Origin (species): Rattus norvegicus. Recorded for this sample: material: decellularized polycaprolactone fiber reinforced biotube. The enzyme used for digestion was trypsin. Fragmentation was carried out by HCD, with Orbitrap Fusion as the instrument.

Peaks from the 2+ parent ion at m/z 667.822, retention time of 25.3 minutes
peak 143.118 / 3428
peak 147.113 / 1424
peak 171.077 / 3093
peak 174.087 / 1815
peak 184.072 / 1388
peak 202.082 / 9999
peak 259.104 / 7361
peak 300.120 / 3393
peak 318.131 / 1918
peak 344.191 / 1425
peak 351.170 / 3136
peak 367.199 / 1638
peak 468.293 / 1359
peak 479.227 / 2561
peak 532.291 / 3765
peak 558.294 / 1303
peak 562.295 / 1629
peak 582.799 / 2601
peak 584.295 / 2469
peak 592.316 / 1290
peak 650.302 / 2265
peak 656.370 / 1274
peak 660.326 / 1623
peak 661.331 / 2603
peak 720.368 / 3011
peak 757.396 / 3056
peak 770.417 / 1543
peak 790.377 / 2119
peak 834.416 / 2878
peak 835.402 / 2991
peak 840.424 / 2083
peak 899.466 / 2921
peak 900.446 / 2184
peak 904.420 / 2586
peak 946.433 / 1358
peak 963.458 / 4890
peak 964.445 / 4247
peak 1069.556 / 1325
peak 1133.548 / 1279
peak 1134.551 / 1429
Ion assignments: y1 147.113, y3 351.170, y4 479.227, y5 592.316, y7 720.368, y8 834.416, y9 963.458, y11 1133.548, b2 202.082, b3 259.104, y7-CH4SO 656.370, y8-CH4SO 770.417, y9-NH3 946.433, y11-CH4SO 1069.556, b2-H2O 184.072, a2 174.087, y11 13C 1134.551
Possible sequences:
1) NSGIENGALQGM(+15.99)K: 99%
Mods: oxidation on M12
Elemental formula: C53H91N17O21S
Explained intensity: 46%
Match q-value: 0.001
Protein: Decorin (Dcn, Q01129)
Neutral mass: 1333.629 Da
Residues the ladder does not order: N1-S2, G7-A8, G11-M12